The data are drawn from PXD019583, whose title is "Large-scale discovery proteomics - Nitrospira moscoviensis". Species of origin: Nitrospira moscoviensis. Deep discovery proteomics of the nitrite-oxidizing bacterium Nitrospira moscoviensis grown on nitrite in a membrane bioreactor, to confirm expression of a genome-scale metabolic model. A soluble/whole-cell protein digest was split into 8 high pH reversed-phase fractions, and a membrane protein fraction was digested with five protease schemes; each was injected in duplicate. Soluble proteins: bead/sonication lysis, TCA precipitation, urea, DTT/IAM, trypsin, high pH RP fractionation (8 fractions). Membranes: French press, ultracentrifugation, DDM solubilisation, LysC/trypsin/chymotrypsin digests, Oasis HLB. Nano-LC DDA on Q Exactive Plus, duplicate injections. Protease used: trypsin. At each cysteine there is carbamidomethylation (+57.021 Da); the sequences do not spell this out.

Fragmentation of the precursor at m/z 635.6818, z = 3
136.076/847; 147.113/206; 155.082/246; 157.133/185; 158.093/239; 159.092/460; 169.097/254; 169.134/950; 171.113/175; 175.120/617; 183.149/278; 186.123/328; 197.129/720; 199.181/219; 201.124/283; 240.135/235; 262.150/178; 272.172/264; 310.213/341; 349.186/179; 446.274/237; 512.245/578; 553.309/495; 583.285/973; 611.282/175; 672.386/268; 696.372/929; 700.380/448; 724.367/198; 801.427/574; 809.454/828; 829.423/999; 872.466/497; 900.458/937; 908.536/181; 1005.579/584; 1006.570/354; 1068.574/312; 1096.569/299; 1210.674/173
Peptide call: [Formyl]-RLTPGFEAPVLLAYSSR
Certainty: 0.85
Could also be: anything else, probability 0.15
PTMs: formylation on the N-terminus
Matched intensity: 78%
Backbone bonds with an ion: 12 of 16
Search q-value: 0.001
From protein: Glutamine synthetase (glnA, A0A0K2G9R8)
Position in protein: 320-336
Organism: Nitrospira moscoviensis
Fragment assignments: 136.076 (Imm-Y), 155.082 (int. PG), 158.093 (y1-NH3), 169.097 (int. AP), 169.134 (int. PV-CO), 175.120 (y1), 197.129 (int. PV), 240.135 (b4-NH3++), 262.150 (y2), 310.213 (int. PVL), 349.186 (y3), 512.245 (y4), 553.309 (b5), 583.285 (y5), 672.386 (a6), 696.372 (y6), 700.380 (b6), 801.427 (a7), 809.454 (y7), 829.423 (b7), 872.466 (a8), 900.458 (b8), 908.536 (y8), 1005.579 (y9), 1096.569 (b10)